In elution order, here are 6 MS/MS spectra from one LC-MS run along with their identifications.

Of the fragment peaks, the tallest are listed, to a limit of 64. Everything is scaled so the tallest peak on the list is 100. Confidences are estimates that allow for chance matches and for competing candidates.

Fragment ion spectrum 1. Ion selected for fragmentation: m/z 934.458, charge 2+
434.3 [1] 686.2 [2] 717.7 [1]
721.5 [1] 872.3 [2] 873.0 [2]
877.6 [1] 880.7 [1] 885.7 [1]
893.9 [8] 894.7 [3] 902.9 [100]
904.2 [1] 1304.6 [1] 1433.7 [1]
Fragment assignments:
mz,ion
434.3,b1
721.5,b4
1304.6,b9
1433.7,b10
Candidate peptides: {"[iTRAQ8plex]-ETGERPSNEEIM[Oxidation]R": "high, 90%"}
Theoretical neutral mass: 1866.9048 Da
From protein: Mitochondrial proton/calcium exchanger protein (Letm1, Q5XIN6)
Position in protein: 294-306
Precursor neutral mass: 1866.901 Da

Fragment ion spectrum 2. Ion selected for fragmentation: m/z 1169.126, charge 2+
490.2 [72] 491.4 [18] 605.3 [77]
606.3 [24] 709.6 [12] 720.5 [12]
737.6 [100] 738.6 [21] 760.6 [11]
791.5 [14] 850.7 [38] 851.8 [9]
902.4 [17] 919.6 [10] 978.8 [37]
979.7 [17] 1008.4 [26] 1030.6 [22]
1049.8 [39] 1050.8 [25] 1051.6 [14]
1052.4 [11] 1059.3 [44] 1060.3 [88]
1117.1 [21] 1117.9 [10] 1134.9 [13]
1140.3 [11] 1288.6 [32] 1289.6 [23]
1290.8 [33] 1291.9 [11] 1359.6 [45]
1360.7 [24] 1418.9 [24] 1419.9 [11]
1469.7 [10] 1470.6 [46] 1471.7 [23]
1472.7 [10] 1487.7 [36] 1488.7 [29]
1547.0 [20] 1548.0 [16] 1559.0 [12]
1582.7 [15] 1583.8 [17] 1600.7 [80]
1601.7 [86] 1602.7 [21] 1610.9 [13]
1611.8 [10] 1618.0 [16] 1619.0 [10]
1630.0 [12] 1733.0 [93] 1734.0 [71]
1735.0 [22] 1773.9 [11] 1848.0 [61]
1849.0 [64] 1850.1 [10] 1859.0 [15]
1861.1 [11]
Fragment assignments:
mz,ion
490.2,y4
605.3,y5
791.5,y7
1288.6,y11
1359.6,y12
1487.7,y13
1600.7,y14
737.6,b1
850.7,b2
978.8,b3
1049.8,b4
1290.8,b6
1418.9,b7
1547.0,b8
1618.0,b9
1733.0,b10
1848.0,b11
902.4,y8-NH3
1469.7,y13-H2O
1470.6,y13-NH3
1583.8,y14-NH3
709.6,a1
1134.9,a5
491.4,y4 isotope
606.3,y5 isotope
738.6,b1 isotope
851.8,b2 isotope
979.7,b3 isotope
1050.8,b4 isotope
1289.6,y11 isotope
1291.9,b6 isotope
1360.7,y12 isotope
1419.9,b7 isotope
1471.7,y13-NH3 isotope
1488.7,y13 isotope
1548.0,b8 isotope
1601.7,y14 isotope
1619.0,b9 isotope
1734.0,b10 isotope
1849.0,b11 isotope
Candidate peptides: {"[iTRAQ8plex]-K[iTRAQ8plex]IQALQQQADDAEDR": "high, 90%"}
Theoretical neutral mass: 2336.2546 Da
From protein: Tropomyosin alpha-4 chain (Tpm4, P09495)
Position in protein: 13-27
Precursor neutral mass: 2336.237 Da

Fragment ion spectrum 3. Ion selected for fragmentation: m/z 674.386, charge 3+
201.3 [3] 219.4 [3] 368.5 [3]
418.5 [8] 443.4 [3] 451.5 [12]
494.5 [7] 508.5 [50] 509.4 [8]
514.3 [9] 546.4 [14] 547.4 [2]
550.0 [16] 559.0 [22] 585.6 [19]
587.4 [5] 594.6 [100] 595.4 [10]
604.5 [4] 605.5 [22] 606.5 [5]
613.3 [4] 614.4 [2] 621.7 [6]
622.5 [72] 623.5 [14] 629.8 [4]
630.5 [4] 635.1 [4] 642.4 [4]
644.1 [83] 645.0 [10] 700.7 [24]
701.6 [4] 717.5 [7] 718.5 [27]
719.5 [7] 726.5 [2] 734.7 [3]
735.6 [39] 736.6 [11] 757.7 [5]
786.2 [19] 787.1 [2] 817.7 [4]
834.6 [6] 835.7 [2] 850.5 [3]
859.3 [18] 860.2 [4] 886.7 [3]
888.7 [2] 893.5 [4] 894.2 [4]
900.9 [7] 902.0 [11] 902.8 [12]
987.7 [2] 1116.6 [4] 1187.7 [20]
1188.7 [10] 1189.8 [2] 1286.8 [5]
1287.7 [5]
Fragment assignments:
mz,ion
451.5,y1
508.5,y2
622.5,y3
735.6,y4
368.5,y4++
834.6,y5
546.4,b2
886.7,b5
987.7,b6
494.5,b6++
1116.6,b7
559.0,b7++
1187.7,b8
594.6,b8++
1286.8,b9
644.1,b9++
700.7,b10++
757.7,b11++
786.2,b12++
604.5,y3-H2O
605.5,y3-NH3
718.5,y4-NH3
817.7,y5-NH3
550.0,b7-H2O++
585.6,b8-H2O++
635.1,b9-H2O++
509.4,y2 isotope
547.4,b2 isotope
606.5,y3-NH3 isotope
623.5,y3 isotope
719.5,y4-NH3 isotope
736.6,y4 isotope
835.7,y5 isotope
1188.7,b8 isotope
1287.7,b9 isotope
Candidate peptides: {"[iTRAQ8plex]-LQQPDTEAVLNGK[iTRAQ8plex]": "very high, 99%"}
Theoretical neutral mass: 2020.1414 Da
From protein: Methylosome subunit pICln (Clns1a, Q04753)
Position in protein: 18-30
Precursor neutral mass: 2020.136 Da

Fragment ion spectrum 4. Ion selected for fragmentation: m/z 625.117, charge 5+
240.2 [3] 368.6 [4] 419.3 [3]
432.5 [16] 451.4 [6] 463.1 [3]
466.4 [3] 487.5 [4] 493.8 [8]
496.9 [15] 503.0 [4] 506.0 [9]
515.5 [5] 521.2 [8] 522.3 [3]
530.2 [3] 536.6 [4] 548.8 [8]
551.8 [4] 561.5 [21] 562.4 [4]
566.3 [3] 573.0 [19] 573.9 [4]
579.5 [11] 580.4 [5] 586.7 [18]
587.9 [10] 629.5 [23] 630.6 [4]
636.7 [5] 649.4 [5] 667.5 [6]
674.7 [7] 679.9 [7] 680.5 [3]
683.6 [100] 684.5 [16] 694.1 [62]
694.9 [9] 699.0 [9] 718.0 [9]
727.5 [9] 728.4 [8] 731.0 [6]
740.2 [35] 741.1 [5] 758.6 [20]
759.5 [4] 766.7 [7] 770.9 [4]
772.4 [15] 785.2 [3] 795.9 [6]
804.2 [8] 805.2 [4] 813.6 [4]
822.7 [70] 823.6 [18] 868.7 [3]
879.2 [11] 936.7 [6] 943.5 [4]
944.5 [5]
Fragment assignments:
mz,ion
432.5,y5++
496.9,y6++
683.6,y9++
740.2,y10++
804.2,y11++
868.7,y12++
573.0,b7++
629.5,b8++
694.1,b9++
758.6,b10++
822.7,b11++
879.2,b12++
561.5,y7++ or y2-H2O
579.5,y2 or y12+++
Candidate peptides: {"[iTRAQ8plex]-M[Oxidation]QAHIQDLEEQLDEEEGARQK[iTRAQ8plex]": "very high, 99%"}
Theoretical neutral mass: 3120.5607 Da
From protein: Myosin-10 (Myh10, Q9JLT0)
Position in protein: 948-968
Precursor neutral mass: 3120.549 Da

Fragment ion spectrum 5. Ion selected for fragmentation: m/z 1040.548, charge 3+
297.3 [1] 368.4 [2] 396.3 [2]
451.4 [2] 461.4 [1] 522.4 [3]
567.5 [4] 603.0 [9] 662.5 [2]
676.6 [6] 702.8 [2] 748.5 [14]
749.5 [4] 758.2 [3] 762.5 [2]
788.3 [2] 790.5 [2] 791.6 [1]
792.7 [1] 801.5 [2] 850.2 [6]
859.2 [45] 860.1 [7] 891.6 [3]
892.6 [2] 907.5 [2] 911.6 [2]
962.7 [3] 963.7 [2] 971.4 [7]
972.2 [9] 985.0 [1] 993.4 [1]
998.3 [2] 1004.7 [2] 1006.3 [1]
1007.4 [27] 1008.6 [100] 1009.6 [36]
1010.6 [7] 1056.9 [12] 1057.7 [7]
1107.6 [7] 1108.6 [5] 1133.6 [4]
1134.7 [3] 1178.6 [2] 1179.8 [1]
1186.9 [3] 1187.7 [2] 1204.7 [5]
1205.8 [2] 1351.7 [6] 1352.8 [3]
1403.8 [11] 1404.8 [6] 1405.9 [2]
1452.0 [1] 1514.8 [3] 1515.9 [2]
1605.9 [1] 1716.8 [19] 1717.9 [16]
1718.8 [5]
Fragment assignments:
mz,ion
522.4,y2
748.5,y4
1008.6,y6
1107.6,y7
1178.6,y8
1403.8,y10
1605.9,y12
762.5,b4
891.6,b5
1133.6,b7
567.5,b7++
1204.7,b8
603.0,b8++
1351.7,b9
1514.8,b10
801.5,b11++
1716.8,b12
859.2,b12++
971.4,b14++
1007.4,b15++
1056.9,b16++
749.5,y4 isotope
892.6,b5 isotope
1009.6,y6 isotope
1108.6,y7 isotope
1134.7,b7 isotope
1179.8,y8 isotope
1205.8,b8 isotope
1352.8,b9 isotope
1404.8,y10 isotope
1515.9,b10 isotope
1717.9,b12 isotope
Candidate peptides: {"[iTRAQ8plex]-RGPFELEAFYSDPQAVPYPEAK[iTRAQ8plex]": "very high, 99%"}
Theoretical neutral mass: 3118.6225 Da
From protein: Heat shock protein 105 kDa (Hsph1, Q66HA8)
Position in protein: 437-458
Precursor neutral mass: 3118.622 Da

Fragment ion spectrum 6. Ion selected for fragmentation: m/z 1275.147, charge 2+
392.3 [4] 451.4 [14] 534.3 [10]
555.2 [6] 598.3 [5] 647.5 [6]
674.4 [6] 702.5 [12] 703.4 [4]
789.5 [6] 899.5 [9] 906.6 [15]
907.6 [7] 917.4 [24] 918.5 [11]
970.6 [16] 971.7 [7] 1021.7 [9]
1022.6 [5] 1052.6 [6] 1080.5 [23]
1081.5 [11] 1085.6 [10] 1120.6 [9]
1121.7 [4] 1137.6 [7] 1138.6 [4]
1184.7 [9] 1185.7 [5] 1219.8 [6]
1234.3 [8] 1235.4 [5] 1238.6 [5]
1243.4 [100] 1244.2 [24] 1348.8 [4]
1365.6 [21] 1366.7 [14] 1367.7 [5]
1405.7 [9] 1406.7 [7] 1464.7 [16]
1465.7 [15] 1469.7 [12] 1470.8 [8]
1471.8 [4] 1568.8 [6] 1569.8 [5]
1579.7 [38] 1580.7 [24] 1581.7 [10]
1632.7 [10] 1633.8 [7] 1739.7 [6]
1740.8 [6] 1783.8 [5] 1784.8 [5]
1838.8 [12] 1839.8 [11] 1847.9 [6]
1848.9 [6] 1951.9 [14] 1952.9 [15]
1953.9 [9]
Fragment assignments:
mz,ion
451.4,y1
598.3,y2
970.6,y5
1085.6,y6
1184.7,y7
1469.7,y10
1632.7,y11
1847.9,y13
392.3,b1
555.2,b2
702.5,b3
789.5,b4
917.4,b5
1080.5,b6
1137.6,b7
1365.6,b9
1464.7,b10
1579.7,b11
1739.7,b12
1838.8,b13
1951.9,b14
899.5,b5-H2O
1120.6,b7-NH3
1348.8,b9-NH3
674.4,a3
1052.6,a6
1238.6,a8
703.4,b3 isotope
918.5,b5 isotope
971.7,y5 isotope
1081.5,b6 isotope
1121.7,b7-NH3 isotope
1138.6,b7 isotope
1185.7,y7 isotope
1366.7,b9 isotope
1465.7,b10 isotope
1470.8,y10 isotope
1580.7,b11 isotope
1633.8,y11 isotope
1740.8,b12 isotope
1839.8,b13 isotope
1848.9,y13 isotope
1952.9,b14 isotope
Candidate peptides: {"[iTRAQ8plex]-SYFSQYGEVVDC[Carbamidomethyl]VIM[Oxidation]K[iTRAQ8plex]": "very high, 99%"}
Theoretical neutral mass: 2548.2803 Da
From protein: DAZ associated protein 1 (Dazap1, A0A8I6ANV1)
Position in protein: 59-74
Precursor neutral mass: 2548.279 Da

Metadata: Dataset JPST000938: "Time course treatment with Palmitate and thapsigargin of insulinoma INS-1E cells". The sample was prepared from Rattus rattus. The sample: material: INS-1E insulinoma cells; strain: INS-1E. Digestion enzyme: trypsin. The fragmentation method was CID, and the measurements were made on LTQ Orbitrap Velos. Fragments were measured at unit resolution, so match them within 0.5 m/z.